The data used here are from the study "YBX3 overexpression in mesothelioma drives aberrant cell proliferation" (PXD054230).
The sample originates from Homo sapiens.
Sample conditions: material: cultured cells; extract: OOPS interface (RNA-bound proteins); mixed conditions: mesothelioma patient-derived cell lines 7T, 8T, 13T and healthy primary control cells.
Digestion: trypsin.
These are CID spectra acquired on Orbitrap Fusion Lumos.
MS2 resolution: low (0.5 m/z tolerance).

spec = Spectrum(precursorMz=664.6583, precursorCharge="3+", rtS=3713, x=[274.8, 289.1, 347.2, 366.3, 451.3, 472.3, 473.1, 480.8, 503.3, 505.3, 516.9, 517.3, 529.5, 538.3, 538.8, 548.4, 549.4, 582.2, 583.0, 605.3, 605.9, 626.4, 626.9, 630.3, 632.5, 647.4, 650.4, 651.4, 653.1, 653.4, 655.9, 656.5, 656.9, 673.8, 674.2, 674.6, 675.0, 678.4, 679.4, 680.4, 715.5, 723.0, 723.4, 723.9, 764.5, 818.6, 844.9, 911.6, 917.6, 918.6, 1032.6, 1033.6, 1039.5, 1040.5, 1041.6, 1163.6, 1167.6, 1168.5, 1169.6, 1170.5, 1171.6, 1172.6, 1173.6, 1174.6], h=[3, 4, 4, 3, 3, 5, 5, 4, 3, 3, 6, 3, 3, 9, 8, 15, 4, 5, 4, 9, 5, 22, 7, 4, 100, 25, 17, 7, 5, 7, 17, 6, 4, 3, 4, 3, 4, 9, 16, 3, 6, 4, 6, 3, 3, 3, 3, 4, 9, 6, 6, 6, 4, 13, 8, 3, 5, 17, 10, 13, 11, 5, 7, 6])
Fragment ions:
mz,ion
451.3,y1 +K(tmtpro)
548.4,y2 +P
715.5,y3 +S(ph)
538.3,y6^2 +DMN
505.3,b2 +(tmtpro)-AE
818.6,b5 +PSE
917.6,b6 +V
1032.6,b7 +D
516.9,b7^2
1163.6,b8 +M
366.3,y4-H3PO4^2
673.8,b10-H3PO4^2
632.5,precursor-H3PO4^3
549.4,y2 M+1
918.6,b6 M+1
Top candidate: (tmtpro)-AEPSEVDMNS(ph)PK(tmtpro) (0.95)
Elemental formula: C69[13C]14H137N16[15N]4O31PS
Theoretical neutral mass: 1990.9568 Da
Cleavages seen: 8 of 11
Protein's organism: Homo sapiens
Neutral mass: 1990.953 Da
Order taken from the database: A1-E2, P3-E5